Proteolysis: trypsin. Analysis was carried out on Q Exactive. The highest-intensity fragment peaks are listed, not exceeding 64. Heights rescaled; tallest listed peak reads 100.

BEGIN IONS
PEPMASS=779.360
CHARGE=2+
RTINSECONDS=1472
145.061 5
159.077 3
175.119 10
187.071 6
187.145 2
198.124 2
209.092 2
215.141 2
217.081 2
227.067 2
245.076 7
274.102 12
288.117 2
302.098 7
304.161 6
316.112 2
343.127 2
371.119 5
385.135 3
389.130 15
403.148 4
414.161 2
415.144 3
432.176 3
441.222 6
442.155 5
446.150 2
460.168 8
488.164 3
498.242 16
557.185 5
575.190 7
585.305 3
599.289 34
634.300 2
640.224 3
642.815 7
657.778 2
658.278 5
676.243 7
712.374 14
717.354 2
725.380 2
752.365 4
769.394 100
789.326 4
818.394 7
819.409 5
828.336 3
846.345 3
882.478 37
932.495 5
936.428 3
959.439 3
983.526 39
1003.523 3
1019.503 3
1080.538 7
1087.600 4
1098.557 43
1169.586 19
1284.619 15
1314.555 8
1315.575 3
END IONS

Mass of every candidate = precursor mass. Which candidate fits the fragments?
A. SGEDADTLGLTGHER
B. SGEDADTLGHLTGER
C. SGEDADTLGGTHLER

Best fit: A

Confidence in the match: secure, 99%
Annotation: 145.061 = b2, 159.077 = internal TG, 175.119 = y1, 187.071 = internal GE, 187.145 = internal TL-CO, 215.141 = internal TL, 217.081 = internal DT, 227.067 = internal ED-H2O, 245.076 = internal ED, 274.102 = b3, 288.117 = internal ADT, 302.098 = internal GED, 304.161 = y2, 316.112 = internal EDA, 371.119 = b4-H2O, 389.130 = b4, 403.148 = internal DADT, 432.176 = a5, 441.222 = y3, 442.155 = b5-H2O, 460.168 = b5, 498.242 = y4, 557.185 = b6-H2O, 575.190 = b6, 585.305 = y11++, 599.289 = y5, 634.300 = y12-NH3++, 642.815 = y12++, 676.243 = b7, 712.374 = y6, 752.365 = y7-NH3, 769.394 = y7, 789.326 = b8, 828.336 = b9-H2O, 846.345 = b9, 882.478 = y8, 959.439 = b10, 983.526 = y9, 1080.538 = y10-H2O, 1098.557 = y10, 1169.586 = y11, 1284.619 = y12